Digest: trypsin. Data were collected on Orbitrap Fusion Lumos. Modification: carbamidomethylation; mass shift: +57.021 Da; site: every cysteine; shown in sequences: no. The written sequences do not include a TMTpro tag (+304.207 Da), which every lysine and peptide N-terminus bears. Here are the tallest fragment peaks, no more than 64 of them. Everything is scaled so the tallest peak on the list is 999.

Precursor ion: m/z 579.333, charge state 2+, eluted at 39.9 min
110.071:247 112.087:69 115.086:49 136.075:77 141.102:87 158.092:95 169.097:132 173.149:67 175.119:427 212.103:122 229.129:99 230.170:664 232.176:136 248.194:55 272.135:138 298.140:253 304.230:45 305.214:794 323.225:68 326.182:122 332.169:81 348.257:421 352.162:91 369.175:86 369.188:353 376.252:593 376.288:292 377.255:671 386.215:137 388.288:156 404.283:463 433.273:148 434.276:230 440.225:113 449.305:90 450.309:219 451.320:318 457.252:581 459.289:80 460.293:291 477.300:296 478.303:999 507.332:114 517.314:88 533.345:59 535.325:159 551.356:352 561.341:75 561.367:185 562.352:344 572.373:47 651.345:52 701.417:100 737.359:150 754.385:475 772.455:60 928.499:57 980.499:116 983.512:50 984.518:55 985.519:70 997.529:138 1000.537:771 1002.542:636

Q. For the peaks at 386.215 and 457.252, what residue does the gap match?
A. A difference of 71.037 is observed; it matches alanine (A), residue mass 71.037.

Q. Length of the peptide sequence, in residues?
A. A total of 8 residues.

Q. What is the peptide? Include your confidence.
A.
1. VPAEAPNR [firm]

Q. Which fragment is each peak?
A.
  175.12 y1
  386.22 y3
  457.25 y4
  229.13 y4²⁺
  754.39 y7
  404.28 b1
  572.37 b3
  701.42 b4
  772.46 b5
  158.09 y1-NH3
  272.14 y2-NH3
  369.19 y3-NH3
  440.23 y4-NH3
  737.36 y7-NH3
  376.29 a1
  298.14 PAE internal
  369.18 PAEA internal
  112.09 R-NH3 immonium
  305.21 intact tag

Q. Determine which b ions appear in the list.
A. b1, b3, b4 and b5.

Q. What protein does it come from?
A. Transmembrane protein 223 (Tmem223, Q9CQE2), residues 74 to 81.

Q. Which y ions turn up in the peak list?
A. y1, y3, y4 and y7.

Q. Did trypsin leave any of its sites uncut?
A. None.